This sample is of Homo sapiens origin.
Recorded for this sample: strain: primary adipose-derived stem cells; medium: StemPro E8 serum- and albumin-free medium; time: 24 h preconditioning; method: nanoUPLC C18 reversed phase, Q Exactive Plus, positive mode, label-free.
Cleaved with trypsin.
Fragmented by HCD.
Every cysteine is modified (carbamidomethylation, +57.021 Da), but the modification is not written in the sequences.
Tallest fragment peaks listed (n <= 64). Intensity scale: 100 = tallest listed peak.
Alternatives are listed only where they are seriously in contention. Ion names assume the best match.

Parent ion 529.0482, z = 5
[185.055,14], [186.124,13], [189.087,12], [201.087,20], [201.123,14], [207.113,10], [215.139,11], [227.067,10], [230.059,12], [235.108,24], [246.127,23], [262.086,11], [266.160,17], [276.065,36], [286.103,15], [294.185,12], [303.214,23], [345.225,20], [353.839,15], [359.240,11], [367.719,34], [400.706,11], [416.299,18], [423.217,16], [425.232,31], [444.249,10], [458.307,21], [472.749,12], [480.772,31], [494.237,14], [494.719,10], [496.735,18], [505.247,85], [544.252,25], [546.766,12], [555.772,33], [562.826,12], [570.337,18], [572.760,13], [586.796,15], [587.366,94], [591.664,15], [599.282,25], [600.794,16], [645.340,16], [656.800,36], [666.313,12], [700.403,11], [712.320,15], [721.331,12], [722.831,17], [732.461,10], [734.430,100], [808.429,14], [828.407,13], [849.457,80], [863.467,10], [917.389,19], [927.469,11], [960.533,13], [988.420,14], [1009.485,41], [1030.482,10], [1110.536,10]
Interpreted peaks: 303.214 is y(2)+; 416.299 is y(3)+; 587.366 is y(5)+; 294.185 is y(5)++; 734.430 is y(6)+; 367.719 is y(6)++; 849.457 is y(7)+; 425.232 is y(7)++; 1009.485 is y(8)+; 505.247 is y(8)++; 1110.536 is y(9)+; 555.772 is y(9)++; 599.282 is y(10)++; 656.800 is y(11)++; 494.237 is b(5)+; 927.469 is b(9)+; 544.252 is b(10)++; 600.794 is b(11)++; 722.831 is b(13)++; 570.337 is y(5)-NH3+; 496.735 is y(8)-NH3++; 546.766 is y(9)-H2O++; 712.320 is y(12)-H2O++; 189.087 is internal ST; 201.087 is internal AE; 207.113 is internal SF-CO; 235.108 is internal SF; 262.086 is internal TC; 266.160 is internal HK; 276.065 is internal CD
Peptide candidates:
1) VAEGHKASFCLEDSTCDFGNLKR (prob. 99%)
PTMs: only the fixed ones
Formula: C111H173N33O38S2
Precursor error: -0.5 ppm
Explained intensity: 65%
From protein: Lysyl oxidase homolog 1 (LOXL1, Q08397)
Protein's organism: Homo sapiens
Order not shown by the fragments: V1-H5, K6-F9, G19-N20, K22-R23